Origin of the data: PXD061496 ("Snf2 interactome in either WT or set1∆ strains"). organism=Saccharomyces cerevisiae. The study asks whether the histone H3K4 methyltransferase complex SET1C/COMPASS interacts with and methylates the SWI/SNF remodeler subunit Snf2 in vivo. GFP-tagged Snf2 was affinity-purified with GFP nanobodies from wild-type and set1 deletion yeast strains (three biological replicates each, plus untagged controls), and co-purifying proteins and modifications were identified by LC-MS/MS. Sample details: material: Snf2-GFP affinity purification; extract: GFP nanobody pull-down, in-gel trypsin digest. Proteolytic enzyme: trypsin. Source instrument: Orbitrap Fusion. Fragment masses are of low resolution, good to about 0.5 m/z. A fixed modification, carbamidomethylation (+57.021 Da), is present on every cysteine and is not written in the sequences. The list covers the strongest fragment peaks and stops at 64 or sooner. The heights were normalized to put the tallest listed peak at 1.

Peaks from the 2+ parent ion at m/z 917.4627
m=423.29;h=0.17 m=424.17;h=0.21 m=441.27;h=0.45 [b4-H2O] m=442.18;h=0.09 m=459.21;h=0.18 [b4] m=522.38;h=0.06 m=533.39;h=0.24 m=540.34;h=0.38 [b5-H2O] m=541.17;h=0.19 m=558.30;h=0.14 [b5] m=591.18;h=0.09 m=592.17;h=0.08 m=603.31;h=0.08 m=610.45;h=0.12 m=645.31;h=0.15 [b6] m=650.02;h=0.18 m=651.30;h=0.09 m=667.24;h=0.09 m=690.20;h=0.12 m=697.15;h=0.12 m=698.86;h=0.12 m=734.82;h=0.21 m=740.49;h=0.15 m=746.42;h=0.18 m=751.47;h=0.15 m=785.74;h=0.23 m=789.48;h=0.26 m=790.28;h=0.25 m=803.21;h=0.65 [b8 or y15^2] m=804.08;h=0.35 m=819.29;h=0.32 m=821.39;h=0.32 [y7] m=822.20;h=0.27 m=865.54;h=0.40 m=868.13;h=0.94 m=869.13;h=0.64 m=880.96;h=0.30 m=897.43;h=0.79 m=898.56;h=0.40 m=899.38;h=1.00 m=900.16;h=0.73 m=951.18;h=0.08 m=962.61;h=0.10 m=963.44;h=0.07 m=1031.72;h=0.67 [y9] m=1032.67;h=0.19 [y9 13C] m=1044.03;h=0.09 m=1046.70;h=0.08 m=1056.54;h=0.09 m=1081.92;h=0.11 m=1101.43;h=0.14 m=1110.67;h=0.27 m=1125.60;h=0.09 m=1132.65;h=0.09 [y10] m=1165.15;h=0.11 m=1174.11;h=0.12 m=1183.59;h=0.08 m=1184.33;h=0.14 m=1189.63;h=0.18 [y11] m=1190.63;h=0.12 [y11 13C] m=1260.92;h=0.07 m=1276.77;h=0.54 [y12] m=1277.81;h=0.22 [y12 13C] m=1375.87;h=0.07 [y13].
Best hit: (fo)-NSQTVSGTPITQTESKK
Reliability: weak
Lower-ranked matches: NS(fo)QTVSGTPITQTESKK (very weak); NSQT(fo)VSGTPITQTESKK (very weak)
The doubt is over which residue is modified.
From protein: Transcription regulatory protein SNF2 (SNF2, P22082); Position in protein: 376-392